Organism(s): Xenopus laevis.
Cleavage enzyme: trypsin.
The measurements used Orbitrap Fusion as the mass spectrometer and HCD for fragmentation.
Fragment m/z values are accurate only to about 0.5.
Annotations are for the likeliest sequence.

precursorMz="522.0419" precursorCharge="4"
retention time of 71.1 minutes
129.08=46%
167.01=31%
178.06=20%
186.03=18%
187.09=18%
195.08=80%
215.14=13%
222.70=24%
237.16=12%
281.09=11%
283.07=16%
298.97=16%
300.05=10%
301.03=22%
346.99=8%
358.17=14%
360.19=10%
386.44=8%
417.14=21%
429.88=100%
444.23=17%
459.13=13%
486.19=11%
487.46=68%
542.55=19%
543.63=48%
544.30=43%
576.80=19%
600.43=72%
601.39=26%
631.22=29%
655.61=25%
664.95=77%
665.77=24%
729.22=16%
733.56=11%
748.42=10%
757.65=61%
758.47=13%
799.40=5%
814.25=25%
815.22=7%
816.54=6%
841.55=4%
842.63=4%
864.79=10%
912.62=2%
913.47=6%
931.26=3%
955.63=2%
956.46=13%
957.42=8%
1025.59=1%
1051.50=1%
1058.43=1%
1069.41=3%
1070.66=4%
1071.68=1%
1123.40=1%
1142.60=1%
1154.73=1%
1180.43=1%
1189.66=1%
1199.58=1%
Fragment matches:
| m/z | ion |
|---|---|
| 444.23 | y3 +RIR |
| 222.70 | y3^2 |
| 386.44 | y6^2 +VLD |
| 429.88 | y7^2 +S |
| 487.46 | y8^2 +D |
| 543.63 | y9^2 +I |
| 600.43 | y10^2 +L |
| 664.95 | y11^2 +E |
| 729.22 | y12^2 +K |
| 757.65 | y13^2 +G |
| 814.25 | y14^2 +I |
| 864.79 | y15^2 +T |
| 576.80 | y15^3 |
| 631.22 | y16^3 +Y |
| 195.08 | b2 +GH |
| 358.17 | b3 +Y |
| 459.13 | b4 +T |
| 841.55 | y7-NH3 |
| 955.63 | y8-H2O |
| 748.42 | y13-H2O^2 |
| 167.01 | a2 |
| 956.46 | y8-NH3 or b17^2 |
Suggested sequence: GHYTIGKELIDSVLDRIR
Confidence: 0.99
Monoisotopic mass: 2084.1378 Da
Precursor error: +0.3 ppm
Bonds covered: 12 of 17
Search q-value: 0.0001
Protein match: Tubulin alpha chain (tubal3.S, Q6NRV3)
Position in protein: 106-123
Taxon: Xenopus laevis
Order not shown by the fragments: G1-H2, V13-D15, R16-R18